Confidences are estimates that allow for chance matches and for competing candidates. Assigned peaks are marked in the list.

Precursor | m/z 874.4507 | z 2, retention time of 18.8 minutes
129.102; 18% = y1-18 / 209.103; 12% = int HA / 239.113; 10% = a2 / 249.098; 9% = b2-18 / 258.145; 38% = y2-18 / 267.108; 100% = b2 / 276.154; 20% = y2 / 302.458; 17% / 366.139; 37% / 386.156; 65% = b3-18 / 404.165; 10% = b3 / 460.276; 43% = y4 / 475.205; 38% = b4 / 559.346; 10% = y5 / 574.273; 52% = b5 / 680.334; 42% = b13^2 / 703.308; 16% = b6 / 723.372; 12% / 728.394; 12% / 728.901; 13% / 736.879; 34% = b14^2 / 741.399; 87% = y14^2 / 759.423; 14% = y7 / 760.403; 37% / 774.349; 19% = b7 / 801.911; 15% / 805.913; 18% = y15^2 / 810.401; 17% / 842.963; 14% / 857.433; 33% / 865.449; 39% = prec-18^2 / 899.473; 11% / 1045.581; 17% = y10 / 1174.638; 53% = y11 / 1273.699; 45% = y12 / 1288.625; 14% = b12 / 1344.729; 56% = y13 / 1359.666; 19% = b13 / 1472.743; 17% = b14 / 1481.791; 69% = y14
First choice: HEHAVEASKAEVAIEK
How sure: 99%
Close rivals: none close
Mods: none; Formula: C75H122N22O26; Calculated monoisotopic mass: 1746.8901 Da; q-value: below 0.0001; Protein: Uncharacterized protein (A0A7M7IMA8); Organism: Nasonia vitripennis; Order taken from the database: S8-K9, A10-E11, E15-K16

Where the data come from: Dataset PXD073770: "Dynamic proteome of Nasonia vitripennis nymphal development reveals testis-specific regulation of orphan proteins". The analysed material came from Nasonia vitripennis. The enzyme used for digestion was trypsin. Measurements were performed with Q Exactive HF as the instrument.